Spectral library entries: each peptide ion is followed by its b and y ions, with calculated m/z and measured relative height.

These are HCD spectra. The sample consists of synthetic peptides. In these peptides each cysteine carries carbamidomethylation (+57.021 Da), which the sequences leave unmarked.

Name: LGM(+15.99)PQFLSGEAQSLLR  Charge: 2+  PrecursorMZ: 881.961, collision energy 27
171.113 : 4 <b2>, 175.119 : 8 <y1>, 288.203 : 5 <y2>, 318.148 : 33 <b3>
401.287 : 2 <y3>, 488.319 : 8 <y4>, 543.260 : 10 <b5>, 616.378 : 6 <y5>
674.865 : 2 <y12^2>, 687.415 : 12 <y6>, 690.328 : 14 <b6>, 723.391 : 100 <y13^2>
796.909 : 10 <y14^2>, 803.412 : 10 <b7>, 816.457 : 5 <y7>, 825.419 : 1 <y15^2>
873.479 : 37 <y8>, 890.444 : 4 <b8>, 960.511 : 68 <y9>, 1073.595 : 43 <y10>
1076.508 : 1 <b10>, 1147.545 : 1 <b11>, 1220.663 : 32 <y11>, 1275.604 : 2 <b12>
1348.722 : 5 <y12>, 1445.775 : 57 <y13>

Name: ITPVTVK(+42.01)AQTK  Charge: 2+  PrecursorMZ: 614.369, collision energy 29
147.113 : 2 <y1>, 215.139 : 12 <b2>, 248.160 : 3 <y2>, 376.219 : 2 <y3>
409.243 : 2 <y7^2>, 447.256 : 7 <y4>, 458.777 : 1 <y8^2>, 507.303 : 100 <y9^2>
557.827 : 7 <y10^2>, 617.362 : 12 <y5>, 716.430 : 10 <y6>, 817.478 : 59 <y7>
916.546 : 9 <y8>, 1013.599 : 33 <y9>, 1114.647 : 1 <y10>

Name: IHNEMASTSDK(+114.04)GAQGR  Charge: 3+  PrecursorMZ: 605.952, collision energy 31
175.119 : 3 <y1>, 232.140 : 17 <y2>, 251.150 : 49 <b2>, 348.660 : 2 <b6^2>
360.199 : 16 <y3>, 365.193 : 9 <b3>, 365.701 : 24 <y6^2>, 392.176 : 2 <b7^2>
423.215 : 13 <y7^2>, 431.236 : 15 <y4>, 466.731 : 17 <y8^2>, 488.258 : 100 <y5>
494.236 : 12 <b4>, 517.255 : 11 <y9^2>, 560.771 : 7 <y10^2>, 596.289 : 6 <y11^2>
625.276 : 16 <b5>, 661.810 : 8 <y12^2>, 664.799 : 4 <b11^2>, 696.313 : 28 <b6>
726.331 : 20 <y13^2>, 728.828 : 2 <b13^2>, 730.395 : 22 <y6>, 783.345 : 34 <b7>
792.857 : 2 <b14^2>, 845.422 : 21 <y7>, 851.882 : 9 <y15^2>, 884.393 : 5 <b8>
932.454 : 28 <y8>, 971.425 : 2 <b9>, 1033.502 : 9 <y9>, 1086.452 : 8 <b10>
1120.534 : 12 <y10>, 1191.571 : 7 <y11>, 1322.612 : 3 <y12>

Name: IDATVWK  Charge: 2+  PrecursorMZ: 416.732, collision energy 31
147.113 : 13 <y1>, 229.118 : 31 <b2>, 300.155 : 2 <b3>, 333.192 : 100 <y2>
432.261 : 17 <y3>, 533.308 : 12 <y4>, 604.345 : 41 <y5>, 719.372 : 74 <y6>

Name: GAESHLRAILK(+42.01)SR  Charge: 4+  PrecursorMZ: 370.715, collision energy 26
129.066 : 24 <b2>, 175.119 : 8 <y1>, 216.632 : 5 <y3^2>, 262.151 : 60 <y2>
273.174 : 9 <y4^2>, 376.196 : 8 <b7^2>, 379.240 : 60 <y9^3>, 408.251 : 57 <y10^3>
411.714 : 28 <b8^2>, 432.257 : 65 <y3>, 443.285 : 33 <y7^2>, 451.265 : 35 <y11^3>
468.257 : 22 <b9^2>, 474.944 : 33 <y12^3>, 499.827 : 100 <y8^2>, 524.799 : 10 <b10^2>
545.341 : 54 <y4>, 568.357 : 40 <y9^2>, 611.873 : 82 <y10^2>, 676.394 : 7 <y11^2>
729.462 : 8 <y6>

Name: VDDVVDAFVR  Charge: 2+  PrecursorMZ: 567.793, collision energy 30
175.119 : 1 <y1>, 215.103 : 41 <b2>, 274.187 : 10 <y2>, 330.130 : 73 <b3>
421.256 : 2 <y3>, 429.198 : 7 <b4>, 492.293 : 5 <y4>, 607.320 : 11 <y5>
706.388 : 100 <y6>, 805.457 : 26 <y7>, 920.484 : 57 <y8>, 1035.510 : 43 <y9>

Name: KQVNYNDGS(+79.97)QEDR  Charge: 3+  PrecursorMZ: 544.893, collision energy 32
175.119 : 64 <y1>, 257.161 : 18 <b2>, 290.146 : 60 <y2>, 356.229 : 56 <b3>
419.188 : 100 <y3>, 470.272 : 51 <b4>, 547.247 : 37 <y4>, 633.336 : 77 <b5>
747.378 : 20 <b6>, 862.405 : 24 <b7>, 886.294 : 26 <y7>

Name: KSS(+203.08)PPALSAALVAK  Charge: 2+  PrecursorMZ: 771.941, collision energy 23
147.113 : 34 <y1>, 216.134 : 36 <b2>, 218.150 : 98 <y2>, 317.218 : 70 <y3>
501.340 : 18 <y5>, 519.321 : 61 <y11^2>, 664.377 : 27 <y12^2>, 707.893 : 23 <y13^2>
1325.731 : 70 <b12>, 1396.768 : 34 <b13>, 1414.779 : 100 <y13>

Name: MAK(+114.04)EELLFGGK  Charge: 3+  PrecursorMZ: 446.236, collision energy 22
147.113 : 4 <y1>, 203.085 : 6 <b2>, 204.134 : 4 <y2>, 204.616 : 7 <y4^2>
261.156 : 40 <y3>, 287.636 : 2 <b4^2>, 317.700 : 4 <y6^2>, 352.158 : 6 <b5^2>
408.224 : 100 <y4>, 408.700 : 14 <b6^2>, 445.223 : 2 <b3>, 465.242 : 8 <b7^2>
521.308 : 60 <y5>, 567.811 : 15 <y9^2>, 574.265 : 3 <b4>, 603.330 : 22 <y10^2>
634.392 : 17 <y6>, 703.308 : 19 <b5>, 763.435 : 5 <y7>, 816.392 : 38 <b6>
892.477 : 4 <y8>, 929.476 : 7 <b7>

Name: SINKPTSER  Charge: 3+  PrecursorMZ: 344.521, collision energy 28
175.119 : 5 <y1>, 201.123 : 4 <b2>, 295.151 : 7 <y5^2>, 359.198 : 6 <y6^2>
391.194 : 5 <y3>, 416.220 : 14 <y7^2>, 472.762 : 2 <y8^2>, 492.241 : 7 <y4>
589.294 : 100 <y5>, 717.389 : 2 <y6>

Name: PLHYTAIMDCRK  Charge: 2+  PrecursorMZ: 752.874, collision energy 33
147.113 : 10 <y1>, 211.144 : 5 <b2>, 303.214 : 3 <y2>, 348.203 : 60 <b3>
463.245 : 75 <y3>, 464.241 : 8 <b8^2>, 511.266 : 16 <b4>, 578.271 : 11 <y4>
579.276 : 11 <y9^2>, 612.314 : 8 <b5>, 647.805 : 87 <y10^2>, 679.821 : 4 <b11^2>
683.351 : 10 <b6>, 704.347 : 8 <y11^2>, 709.312 : 34 <y5>, 796.435 : 5 <b7>
822.396 : 21 <y6>, 893.433 : 38 <y7>, 994.481 : 100 <y8>, 1042.503 : 7 <b9>
1157.544 : 100 <y9>, 1294.603 : 17 <y10>, 1407.687 : 4 <y11>

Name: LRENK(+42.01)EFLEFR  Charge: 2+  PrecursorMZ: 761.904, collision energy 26
175.119 : 28 <y1>, 270.192 : 7 <b2>, 322.187 : 92 <y2>, 399.235 : 3 <b3>
451.230 : 4 <y3>, 480.251 : 2 <b7^2>, 513.278 : 2 <b4>, 564.314 : 3 <y4>
601.314 : 2 <b9^2>, 683.383 : 2 <b5>, 705.362 : 2 <y10^2>, 711.382 : 20 <y5>
812.426 : 19 <b6>, 840.425 : 6 <y6>, 959.495 : 8 <b7>, 1010.531 : 8 <y7>
1072.579 : 13 <b8>, 1124.573 : 8 <y8>, 1201.621 : 100 <b9>, 1253.616 : 16 <y9>
1348.690 : 18 <b10>

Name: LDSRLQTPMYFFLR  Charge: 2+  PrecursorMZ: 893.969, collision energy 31
175.119 : 4 <y1>, 779.914 : 100 <y12^2>, 973.496 : 4 <y7>, 1074.544 : 3 <y8>
1202.603 : 3 <y9>, 1315.687 : 3 <y10>